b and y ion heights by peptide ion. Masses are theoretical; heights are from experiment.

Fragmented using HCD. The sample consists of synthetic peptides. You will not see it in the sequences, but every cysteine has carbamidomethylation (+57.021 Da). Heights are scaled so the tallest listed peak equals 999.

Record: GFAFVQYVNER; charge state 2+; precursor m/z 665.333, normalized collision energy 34
175.119 176 y1
205.097 615 b2
276.134 649 b3
304.162 66 y2
404.701 12 y6++
418.204 171 y3
423.203 81 b4
454.235 10 y7++
517.273 219 y4
522.271 21 b5
680.336 557 y5
808.395 999 y6
907.463 856 y7
1054.532 407 y8
1125.569 240 y9

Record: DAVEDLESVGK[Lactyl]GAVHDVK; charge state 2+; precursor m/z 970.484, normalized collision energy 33
147.113 126 y1
187.071 399 b2
246.181 233 y2
286.140 539 b3
361.208 146 y3
415.182 172 b4
498.267 544 y4
530.209 226 b5
597.336 220 y5
643.293 162 b6
705.883 79 y13++
725.394 340 y7
772.336 123 b7
982.532 999 y9
1081.600 277 y10
1168.632 599 y11
1297.675 525 y12
1410.759 113 y13
1525.786 225 y14

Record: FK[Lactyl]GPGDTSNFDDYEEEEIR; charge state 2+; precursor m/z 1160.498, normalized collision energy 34
175.119 999 y1
288.203 455 y2
348.192 294 b2
546.288 253 y4
804.373 250 y6
967.437 609 y7
1082.464 351 y8
1197.491 327 y9
1458.602 259 y11

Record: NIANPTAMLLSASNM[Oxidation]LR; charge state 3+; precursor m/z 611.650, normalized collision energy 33
175.119 278 y1
228.134 621 b2
288.203 106 y2
299.171 151 b3
318.660 28 y5++
413.214 89 b4
454.237 54 y8++
549.281 172 y4
611.315 93 b6
636.313 527 y5
682.352 306 b7
707.350 435 y6
794.383 999 y7
813.392 344 b8
907.467 394 y8
926.476 140 b9
1020.551 141 y9
1151.591 69 y10
1222.628 55 y11